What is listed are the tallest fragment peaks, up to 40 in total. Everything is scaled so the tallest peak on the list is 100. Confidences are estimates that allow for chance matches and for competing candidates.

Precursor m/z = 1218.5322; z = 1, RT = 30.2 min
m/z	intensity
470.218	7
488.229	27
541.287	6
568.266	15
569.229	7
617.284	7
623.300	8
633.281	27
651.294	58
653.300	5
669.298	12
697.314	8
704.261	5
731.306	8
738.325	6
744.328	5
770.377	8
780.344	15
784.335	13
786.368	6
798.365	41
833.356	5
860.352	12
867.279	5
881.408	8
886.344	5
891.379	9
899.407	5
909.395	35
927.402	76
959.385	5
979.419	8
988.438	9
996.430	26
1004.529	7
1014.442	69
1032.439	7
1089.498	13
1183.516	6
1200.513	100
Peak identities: y5+ 731.306, y6+ +E 860.352, y7+ +K 988.438, y8+ +T 1089.498, b4+ 488.229, b5+ +Y 651.294, b6+ +F 798.365, b7+ +E 927.402, b8+ +S 1014.442, b4-H2O+ 470.218, b5-H2O+ 633.281, b6-H2O+ 780.344, b7-H2O+ 909.395, b8-H2O+ 996.430, a5+ 623.300, a6+ 770.377, a7+ 899.407, precursor-H2O+ 1200.513, EYFE internal 569.229
Possible identities:
#1 ETKEYFESW	0.99
Mods: none
Theoretical neutral mass: 1217.5241 Da
Precursor mass error: +0.7 ppm
Cleavages seen: 8 of 8
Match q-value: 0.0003
Protein match: Lanosterol 14-alpha demethylase (CYP51A1, Q16850)
Location: 184-192
Order not fixed by the main ion series: none

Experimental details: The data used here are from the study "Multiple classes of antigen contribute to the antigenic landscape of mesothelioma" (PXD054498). organism=Homo sapiens. These peptides were analyzed without prior protease digestion. Instrument of acquisition: Bruker Daltonics timsTOF series.